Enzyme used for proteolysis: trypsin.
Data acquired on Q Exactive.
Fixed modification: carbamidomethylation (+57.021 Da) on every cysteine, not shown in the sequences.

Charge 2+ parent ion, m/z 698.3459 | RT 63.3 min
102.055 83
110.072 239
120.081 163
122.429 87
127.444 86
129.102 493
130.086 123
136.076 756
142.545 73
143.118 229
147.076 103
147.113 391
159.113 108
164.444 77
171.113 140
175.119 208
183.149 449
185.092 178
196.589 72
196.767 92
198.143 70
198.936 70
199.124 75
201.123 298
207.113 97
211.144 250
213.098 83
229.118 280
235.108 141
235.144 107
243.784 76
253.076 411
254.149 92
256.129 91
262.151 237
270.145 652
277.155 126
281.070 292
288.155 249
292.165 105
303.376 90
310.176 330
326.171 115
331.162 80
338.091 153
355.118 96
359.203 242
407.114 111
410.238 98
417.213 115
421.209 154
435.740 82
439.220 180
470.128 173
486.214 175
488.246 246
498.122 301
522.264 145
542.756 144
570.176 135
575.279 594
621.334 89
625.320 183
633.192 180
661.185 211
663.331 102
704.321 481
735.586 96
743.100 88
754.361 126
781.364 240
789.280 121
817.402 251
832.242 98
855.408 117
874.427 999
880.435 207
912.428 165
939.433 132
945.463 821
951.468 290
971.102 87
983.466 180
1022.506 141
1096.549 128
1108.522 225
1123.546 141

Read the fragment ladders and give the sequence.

Precursor: m/z 698.3459; charge: 2+; neutral mass: 1394.677 Da.

We read the y series from the C-terminus, starting from water plus a proton (19.018):
y1 175.119: +156.101 = R
y2 262.151: +87.032 = S
y4 488.246: +226.095 = a gap consistent with E + P
y5 575.279: +87.033 = S
y6 704.321: +129.042 = E
y7 817.402: +113.081 = L/I
y8 874.427: +57.025 = G
y9 945.463: +71.036 = A
y10 1108.522: +163.059 = Y
From the final y ion to the whole peptide (MH+): 287.16 = a stretch that the mass alone does not identify

Reading, N- to C-terminus: <287.16>YAGLES<226.095>SR (unresolved stretches are given as masses). Mass does not tell L from I, so L stands for either.

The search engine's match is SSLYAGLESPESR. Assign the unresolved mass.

Gap 287.16 -> SSL (287.148)
Gap 226.095 -> PE (226.095)
Peptide mass: 1394.668 Da (calculated).

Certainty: fairly high
Fragment annotation:
immonium E: 102.055
immonium Y: 136.076
a2: 147.076
y1: 175.119
y2: 262.151
b3-H2O: 270.145
b3: 288.155
y4: 488.246
y5: 575.279
y6: 704.321
y7: 817.402
y8: 874.427
y9: 945.463
y10: 1108.522
Probably co-isolated: GITTAAVCVYPSR (2+), giving b2 171.113, y3 359.203, y4 522.264, y5 621.334, y6 781.364, y7 880.435, y8 951.468, y9 1022.506